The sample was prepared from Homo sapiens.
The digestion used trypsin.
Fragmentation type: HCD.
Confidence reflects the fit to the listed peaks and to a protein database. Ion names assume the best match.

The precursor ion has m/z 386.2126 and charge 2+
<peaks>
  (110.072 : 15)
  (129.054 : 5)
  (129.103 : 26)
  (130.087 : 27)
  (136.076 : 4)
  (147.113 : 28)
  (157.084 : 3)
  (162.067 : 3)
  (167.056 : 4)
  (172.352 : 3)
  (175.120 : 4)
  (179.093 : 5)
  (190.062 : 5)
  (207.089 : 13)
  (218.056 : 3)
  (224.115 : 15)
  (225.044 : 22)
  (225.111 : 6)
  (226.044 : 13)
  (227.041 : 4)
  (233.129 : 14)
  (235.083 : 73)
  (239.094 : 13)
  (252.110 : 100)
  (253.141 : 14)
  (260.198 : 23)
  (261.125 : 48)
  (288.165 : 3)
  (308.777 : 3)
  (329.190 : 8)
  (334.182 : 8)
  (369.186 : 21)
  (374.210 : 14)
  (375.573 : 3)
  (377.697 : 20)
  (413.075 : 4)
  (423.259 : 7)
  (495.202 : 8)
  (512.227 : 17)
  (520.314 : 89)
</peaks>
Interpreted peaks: {"y1 +K": 147.11, "y2 +I": 260.20, "y3 +Y": 423.26, "y4 +P": 520.31, "y5++ +H": 329.19, "b2 +NH": 252.11, "b4 +PY": 512.23, "y1-H2O": 129.10, "y1-NH3": 130.09, "b2-NH3": 235.08, "b4-NH3": 495.20, "a2": 224.12, "parent-NH3++": 377.70, "internal PY-CO": 233.13, "internal PY": 261.13, "internal PYI": 374.21, "imm H": 110.07, "imm Y": 136.08}
Shortlist: {"NHPYIK": 0.98}
Modified residues: none; Elemental formula: C36H54N10O9; Monoisotopic mass: 770.4075 Da; Matched intensity: 77%; From protein: Bifunctional 3'-phosphoadenosine 5'-phosphosulfate synthase 1 (PAPSS1, O43252); Species: Homo sapiens; Residues the ladder does not order: none